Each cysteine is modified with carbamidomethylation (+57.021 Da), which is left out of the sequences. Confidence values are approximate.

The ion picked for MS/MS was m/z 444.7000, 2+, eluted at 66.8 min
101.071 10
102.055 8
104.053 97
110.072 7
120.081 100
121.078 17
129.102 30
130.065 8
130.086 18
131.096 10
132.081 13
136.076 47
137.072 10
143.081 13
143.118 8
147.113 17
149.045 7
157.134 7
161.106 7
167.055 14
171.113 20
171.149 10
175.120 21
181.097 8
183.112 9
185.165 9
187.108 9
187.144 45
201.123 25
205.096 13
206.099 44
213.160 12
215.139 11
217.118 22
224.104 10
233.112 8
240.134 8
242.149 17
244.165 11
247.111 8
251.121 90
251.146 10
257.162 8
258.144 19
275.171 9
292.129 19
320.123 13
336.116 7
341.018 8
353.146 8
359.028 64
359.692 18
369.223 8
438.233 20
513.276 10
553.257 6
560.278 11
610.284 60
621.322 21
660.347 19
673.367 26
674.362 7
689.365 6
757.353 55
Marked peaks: imm(F) 120.081, imm(M) 104.053, a2 251.121, y5 610.284, y6 757.353, imm(Y) 136.076, y1-H2O 129.102, y3 438.233, y2-NH3 258.144, int YQ 292.129, y1-NH3 130.086, y1 147.113, int FG 205.096, int FGD 320.123, imm(Q) 101.071, y2 275.171, y2-H2O 257.162, int GDY 336.116, y4 553.257
Plausible peptides:
  MFGDYQK (confidence 0.99)
PTMs: none
Molecular formula: C40H57N9O12S
Monoisotopic mass: 887.3847 Da
Precursor mass error: +0.8 ppm
Matched intensity: 49%
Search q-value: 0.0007
Protein match: transketolase (LOC112282252, A0A2K1KHY8)
Species: Physcomitrium patens
Observed mass: 887.385 Da
Residues whose order the peaks leave open: none

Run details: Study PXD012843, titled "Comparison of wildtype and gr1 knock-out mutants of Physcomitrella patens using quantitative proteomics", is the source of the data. Taxonomy: Physcomitrium patens. Recorded for this sample: material: protonema; treatment: low light; mixed genotypes: wild type background (plastid roGFP2 sensor line) and gr1 knockout. Proteins were cut into peptides with trypsin. MS2 spectra: HCD, acquired on Q Exactive.